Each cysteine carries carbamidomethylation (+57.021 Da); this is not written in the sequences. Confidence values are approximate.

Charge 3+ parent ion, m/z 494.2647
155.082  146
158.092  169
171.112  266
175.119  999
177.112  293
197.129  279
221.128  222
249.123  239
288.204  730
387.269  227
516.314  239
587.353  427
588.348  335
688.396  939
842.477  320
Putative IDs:
1) SGFTFVGPTAEVIR [99%]
Elemental formula: C68H105N17O20
Bonds covered: 7 of 13
Species: Pseudomonas aeruginosa
Order taken from the database: S1-V6, G7-P8
Explained peaks: internal-GP = 155.082, y1-NH3 = 158.092, y1 = 175.119, internal-FT-CO = 221.128, internal-FT = 249.123, y2 = 288.204, y3 = 387.269, y4 = 516.314, y5 = 587.353, y6 = 688.396, y8 = 842.477

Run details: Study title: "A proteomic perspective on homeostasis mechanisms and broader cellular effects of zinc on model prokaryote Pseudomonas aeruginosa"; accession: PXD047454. Material from Pseudomonas aeruginosa PAO1 was analysed. Cell pellets lysed in HEPES/SDS, benzonase, DTT/iodoacetamide, magnetic bead (SP3-like) clean-up, trypsin digestion; C18 nanoLC 240-min gradient on Q Exactive, DDA top10 and DIA 24 m/z windows. Conditions of this sample: material: cells; medium: M9 minimal medium; time: 16 h (mid-log phase). The protease used was trypsin. Tandem mass spectra were obtained on Q Exactive.